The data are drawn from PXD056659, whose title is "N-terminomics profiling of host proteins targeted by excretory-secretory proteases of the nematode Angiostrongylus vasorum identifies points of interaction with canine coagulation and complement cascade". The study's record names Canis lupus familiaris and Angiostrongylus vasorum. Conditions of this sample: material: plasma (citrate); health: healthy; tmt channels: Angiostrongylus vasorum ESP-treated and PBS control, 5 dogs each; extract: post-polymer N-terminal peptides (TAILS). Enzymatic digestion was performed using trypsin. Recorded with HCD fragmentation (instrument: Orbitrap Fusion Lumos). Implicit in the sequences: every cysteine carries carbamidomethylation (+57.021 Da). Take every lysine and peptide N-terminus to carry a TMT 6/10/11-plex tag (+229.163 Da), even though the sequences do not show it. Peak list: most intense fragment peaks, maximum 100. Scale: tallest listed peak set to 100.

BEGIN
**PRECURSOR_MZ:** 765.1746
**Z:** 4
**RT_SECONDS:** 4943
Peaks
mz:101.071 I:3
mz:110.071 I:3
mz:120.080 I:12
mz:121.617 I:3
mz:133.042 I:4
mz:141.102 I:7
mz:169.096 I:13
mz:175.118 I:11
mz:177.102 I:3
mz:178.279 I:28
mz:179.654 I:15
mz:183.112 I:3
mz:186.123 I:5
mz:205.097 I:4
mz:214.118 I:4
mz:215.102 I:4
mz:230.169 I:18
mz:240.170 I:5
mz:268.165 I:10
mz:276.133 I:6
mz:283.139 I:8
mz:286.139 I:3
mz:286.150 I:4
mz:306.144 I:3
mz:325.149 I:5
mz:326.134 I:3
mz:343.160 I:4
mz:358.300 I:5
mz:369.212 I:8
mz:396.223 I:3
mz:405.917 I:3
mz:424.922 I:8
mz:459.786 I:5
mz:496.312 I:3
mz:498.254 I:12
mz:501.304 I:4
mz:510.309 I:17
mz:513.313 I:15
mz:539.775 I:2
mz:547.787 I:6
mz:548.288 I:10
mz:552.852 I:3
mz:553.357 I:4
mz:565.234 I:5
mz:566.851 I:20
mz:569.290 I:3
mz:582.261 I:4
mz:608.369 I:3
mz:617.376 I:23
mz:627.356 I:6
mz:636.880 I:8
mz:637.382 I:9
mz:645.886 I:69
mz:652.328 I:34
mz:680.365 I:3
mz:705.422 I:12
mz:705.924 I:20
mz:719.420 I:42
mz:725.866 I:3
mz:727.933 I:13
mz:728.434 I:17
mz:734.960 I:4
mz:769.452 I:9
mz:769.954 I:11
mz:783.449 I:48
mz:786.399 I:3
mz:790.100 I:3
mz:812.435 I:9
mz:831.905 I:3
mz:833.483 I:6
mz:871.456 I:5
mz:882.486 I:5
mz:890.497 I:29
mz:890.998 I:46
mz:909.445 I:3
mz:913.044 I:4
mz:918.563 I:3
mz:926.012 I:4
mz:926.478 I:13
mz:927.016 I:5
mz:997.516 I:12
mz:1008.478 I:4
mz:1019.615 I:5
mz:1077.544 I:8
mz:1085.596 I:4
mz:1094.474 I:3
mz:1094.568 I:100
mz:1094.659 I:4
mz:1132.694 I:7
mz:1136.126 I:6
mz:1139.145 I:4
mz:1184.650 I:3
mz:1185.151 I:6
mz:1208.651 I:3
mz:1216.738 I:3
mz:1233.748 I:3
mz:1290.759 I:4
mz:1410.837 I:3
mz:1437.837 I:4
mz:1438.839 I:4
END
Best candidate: TKTETITGFQVDAIPANGQNPIQR, secure, 99%
Elemental formula: C128[13C]8H223N35[15N]2O42; Calculated mass: 3056.6660 Da; Share of listed intensity explained: 64%; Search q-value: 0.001; Measured neutral mass: 3056.669 Da; Order taken from the database: T1-E4, V11-D12, G18-Q19, P21-Q23
Peak assignments: [(101.071, "imm. Q"), (120.080, "imm. F"), (141.102, "PA-CO internal"), (169.096, "PA internal"), (175.118, "y1+"), (177.102, "GF-CO internal"), (205.097, "GF internal"), (215.102, "VD internal"), (230.169, "whole tag"), (276.133, "FQ internal"), (283.139, "PAN internal"), (286.139, "VDA internal"), (286.150, "y2-NH3+"), (306.144, "TGF internal"), (343.160, "QVD internal"), (396.223, "IPAN internal"), (459.786, "b4++"), (501.304, "b5-H2O++"), (510.309, "b5++"), (513.313, "y4+"), (547.787, "y10++"), (566.851, "b6++"), (582.261, "PANGQN internal"), (608.369, "b7-H2O++"), (617.376, "b7++"), (627.356, "y5+"), (636.880, "b8-H2O++"), (637.382, "b8-H2O++ isotope"), (645.886, "b8++"), (719.420, "b9++"), (783.449, "b10++"), (812.435, "y7+"), (890.497, "b12++"), (890.998, "b12++ isotope"), (909.445, "y8-NH3+"), (918.563, "b4+"), (926.012, "b13++"), (926.478, "y8+"), (997.516, "y9+"), (1019.615, "b5+"), (1077.544, "y10-NH3+"), (1094.568, "y10+"), (1132.694, "b6+"), (1233.748, "b7+"), (1290.759, "b8+"), (1437.837, "b9+"), (1438.839, "b9+ isotope")]